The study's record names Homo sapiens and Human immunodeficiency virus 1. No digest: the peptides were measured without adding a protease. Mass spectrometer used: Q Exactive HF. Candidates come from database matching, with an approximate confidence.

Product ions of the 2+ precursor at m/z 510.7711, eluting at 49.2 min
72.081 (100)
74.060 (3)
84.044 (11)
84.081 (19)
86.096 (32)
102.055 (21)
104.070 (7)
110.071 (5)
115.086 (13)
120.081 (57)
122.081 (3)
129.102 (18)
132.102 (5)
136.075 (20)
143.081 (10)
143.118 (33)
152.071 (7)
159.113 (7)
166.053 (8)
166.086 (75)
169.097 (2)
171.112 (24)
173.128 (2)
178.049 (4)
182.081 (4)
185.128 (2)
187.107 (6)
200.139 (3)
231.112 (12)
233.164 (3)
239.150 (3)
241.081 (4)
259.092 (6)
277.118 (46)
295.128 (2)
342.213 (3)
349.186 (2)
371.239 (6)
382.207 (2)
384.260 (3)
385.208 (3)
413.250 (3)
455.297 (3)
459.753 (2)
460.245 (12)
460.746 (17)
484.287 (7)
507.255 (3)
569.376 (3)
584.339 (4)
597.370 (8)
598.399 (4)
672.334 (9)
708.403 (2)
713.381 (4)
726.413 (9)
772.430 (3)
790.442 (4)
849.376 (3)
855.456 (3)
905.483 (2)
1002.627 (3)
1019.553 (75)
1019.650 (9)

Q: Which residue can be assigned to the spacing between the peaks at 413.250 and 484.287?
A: Between the peaks lies a gap of 71.037, matching alanine (A), for which the residue mass is 71.037.

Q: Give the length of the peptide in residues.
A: 10 residues.

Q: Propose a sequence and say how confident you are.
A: AAAKAALEEF
Reliability: 0.99

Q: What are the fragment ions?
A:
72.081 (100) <unknown>
74.060 (3) <unknown>
84.044 (11) <immonium E-H2O>
84.081 (19) <immonium K-NH3>
86.096 (32) <immonium L/I>
102.055 (21) <immonium E>
104.070 (7) <unknown>
110.071 (5) <unknown>
115.086 (13) <a(2)>
120.081 (57) <immonium F>
122.081 (3) <unknown>
129.102 (18) <unknown>
132.102 (5) <unknown>
136.075 (20) <unknown>
143.081 (10) <b(2)>
143.118 (33) <unknown>
152.071 (7) <unknown>
159.113 (7) <unknown>
166.053 (8) <unknown>
166.086 (75) <y(1)>
169.097 (2) <unknown>
171.112 (24) <unknown>
173.128 (2) <unknown>
178.049 (4) <unknown>
182.081 (4) <unknown>
185.128 (2) <unknown>
187.107 (6) <unknown>
200.139 (3) <unknown>
231.112 (12) <unknown>
233.164 (3) <unknown>
239.150 (3) <unknown>
241.081 (4) <unknown>
259.092 (6) <unknown>
277.118 (46) <y(2)-H2O>
295.128 (2) <y(2)>
342.213 (3) <b(4)>
349.186 (2) <unknown>
371.239 (6) <unknown>
382.207 (2) <unknown>
384.260 (3) <int KAAL>
385.208 (3) <int AALE>
413.250 (3) <b(5)>
455.297 (3) <unknown>
459.753 (2) <unknown>
460.245 (12) <unknown>
460.746 (17) <unknown>
484.287 (7) <b(6)>
507.255 (3) <unknown>
569.376 (3) <a(7)>
584.339 (4) <unknown>
597.370 (8) <b(7)>
598.399 (4) <unknown>
672.334 (9) <unknown>
708.403 (2) <b(8)-H2O>
713.381 (4) <unknown>
726.413 (9) <b(8)>
772.430 (3) <unknown>
790.442 (4) <unknown>
849.376 (3) <unknown>
855.456 (3) <b(9)>
905.483 (2) <unknown>
1002.627 (3) <unknown>
1019.553 (75) <unknown>
1019.650 (9) <unknown>

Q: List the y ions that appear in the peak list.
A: y1 and y2.

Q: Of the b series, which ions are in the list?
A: b2, b4, b5, b6, b7, b8 and b9.

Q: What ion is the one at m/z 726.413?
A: m/z 726.413 is labelled b(8), which refers to the first 8 residues (AAAKAALE), charge 1+.

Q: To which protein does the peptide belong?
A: SWI/SNF complex subunit SMARCC1 (SMARCC1, Q92922, Homo sapiens), residues 713 to 722.